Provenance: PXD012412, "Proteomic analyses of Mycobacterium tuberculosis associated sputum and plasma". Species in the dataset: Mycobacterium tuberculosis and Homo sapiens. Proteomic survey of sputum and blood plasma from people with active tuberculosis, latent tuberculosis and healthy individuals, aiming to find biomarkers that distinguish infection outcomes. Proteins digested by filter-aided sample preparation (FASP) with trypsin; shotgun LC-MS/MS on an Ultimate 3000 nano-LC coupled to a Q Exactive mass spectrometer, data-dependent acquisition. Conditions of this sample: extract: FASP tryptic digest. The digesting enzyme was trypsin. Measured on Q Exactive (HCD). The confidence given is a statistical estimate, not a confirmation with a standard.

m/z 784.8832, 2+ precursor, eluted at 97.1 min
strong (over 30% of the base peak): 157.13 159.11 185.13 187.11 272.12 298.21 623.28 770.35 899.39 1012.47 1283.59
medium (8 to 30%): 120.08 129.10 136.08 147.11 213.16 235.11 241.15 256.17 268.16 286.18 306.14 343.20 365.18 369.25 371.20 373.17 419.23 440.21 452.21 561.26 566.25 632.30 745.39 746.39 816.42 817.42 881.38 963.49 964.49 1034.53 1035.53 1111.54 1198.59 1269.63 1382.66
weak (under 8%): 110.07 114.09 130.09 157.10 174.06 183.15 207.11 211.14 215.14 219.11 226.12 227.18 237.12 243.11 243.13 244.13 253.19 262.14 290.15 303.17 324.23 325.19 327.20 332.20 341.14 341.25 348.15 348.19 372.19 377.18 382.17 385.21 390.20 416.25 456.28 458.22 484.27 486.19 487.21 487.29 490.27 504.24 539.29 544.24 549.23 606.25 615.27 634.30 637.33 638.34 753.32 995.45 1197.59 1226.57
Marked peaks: {"y1 +K": 147.11, "y2 +W(diox)": 365.18, "y3 +S": 452.21, "y4 +N": 566.25, "y5 +G": 623.28, "y6 +F": 770.35, "y7 +E": 899.39, "y8 +L": 1012.47, "y9 +V": 1111.54, "y10 +D": 1226.57, "y11 +G": 1283.59, "y12 +V": 1382.66, "b2 +SV": 187.11, "b3 +V": 286.18, "b4 +G": 343.20, "b5 +D": 458.22, "y1-H2O": 129.10, "y1-NH3": 130.09, "y2-NH3": 348.15, "y4-NH3": 549.23, "y5-NH3": 606.25, "y6-NH3": 753.32, "y7-H2O": 881.38, "y8-NH3": 995.45, "b3-H2O": 268.16, "b4-H2O": 325.19, "b5-H2O": 440.21, "b6-H2O": 539.29, "a2": 159.11, "int. VG": 157.10, "int. VL": 213.16, "int. LE-CO": 215.14, "int. LE": 243.13, "int. VVG": 256.17, "int. VGD": 272.12, "int. VVGD": 371.20, "int. GDVL": 385.21, "imm F": 120.08}
Possible sequences:
1. SVVGDVLEFGNSW(diox)K	0.90
Mods: dioxidation on W13 | Elemental formula: C70H105N17O24 | Theoretical neutral mass: 1567.7518 Da | Matched intensity: 53% | Cleavages seen: 12 of 13 | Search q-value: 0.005 | From protein: Mucin-5AC (MUC5AC, P98088) | Position in protein: 1053-1066 | Organism: Homo sapiens | Residues the ladder does not order: S1-V2